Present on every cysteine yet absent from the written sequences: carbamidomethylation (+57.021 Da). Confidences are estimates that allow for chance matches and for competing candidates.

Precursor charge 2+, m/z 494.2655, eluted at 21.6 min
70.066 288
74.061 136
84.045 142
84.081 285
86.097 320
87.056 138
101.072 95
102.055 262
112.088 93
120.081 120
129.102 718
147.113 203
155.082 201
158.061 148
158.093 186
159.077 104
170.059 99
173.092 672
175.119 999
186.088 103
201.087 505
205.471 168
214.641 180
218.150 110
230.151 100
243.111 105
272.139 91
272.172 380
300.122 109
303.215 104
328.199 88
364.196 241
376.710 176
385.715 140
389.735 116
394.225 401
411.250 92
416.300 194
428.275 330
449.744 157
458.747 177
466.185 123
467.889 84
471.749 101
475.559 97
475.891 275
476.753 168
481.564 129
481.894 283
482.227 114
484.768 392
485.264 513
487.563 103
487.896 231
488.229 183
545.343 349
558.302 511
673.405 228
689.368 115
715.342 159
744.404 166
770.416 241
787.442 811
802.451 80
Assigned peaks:
175.119,y1
303.215,y2
416.300,y3
545.343,y4
673.405,y5
787.442,y6
394.225,y6^2
458.747,y7^2
201.087,b2
158.093,y1-17
328.199,y5-18^2
770.416,y6-17
385.715,y6-17^2
449.744,y7-18^2
173.092,a2
485.264,precursor-18^2
243.111,NQ internal
84.045,E-18 immonium
84.081,K-17 immonium
86.097,L/I immonium
87.056,N immonium
101.072,Q immonium
102.055,E immonium
112.088,R-17 immonium
Candidate sequences:
1) AENQELKR: 0.99
Molecular formula: C40H70N14O15
Calculated monoisotopic mass: 986.5145 Da
Precursor mass error: +2.0 ppm
Cleavages seen: 7 of 7
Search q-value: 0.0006
Source protein: Zinc finger CCHC domain-containing protein 8 (ZCCHC8, Q6NZY4)
Protein's organism: Homo sapiens
Observed mass: 986.516 Da

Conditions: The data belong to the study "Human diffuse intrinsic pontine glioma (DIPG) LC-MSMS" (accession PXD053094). Sample: Homo sapiens. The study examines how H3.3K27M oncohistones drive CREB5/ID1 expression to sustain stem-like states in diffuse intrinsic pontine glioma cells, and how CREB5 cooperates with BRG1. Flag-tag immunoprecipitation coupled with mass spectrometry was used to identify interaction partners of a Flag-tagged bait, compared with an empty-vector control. Conditions of this sample: material: anti-Flag immunoprecipitate from whole-cell lysate; extract: Flag affinity pull-down, SDS-PAGE gel bands. For digestion, trypsin was used. Tandem mass spectra were obtained on Q Exactive HF by means of HCD fragmentation.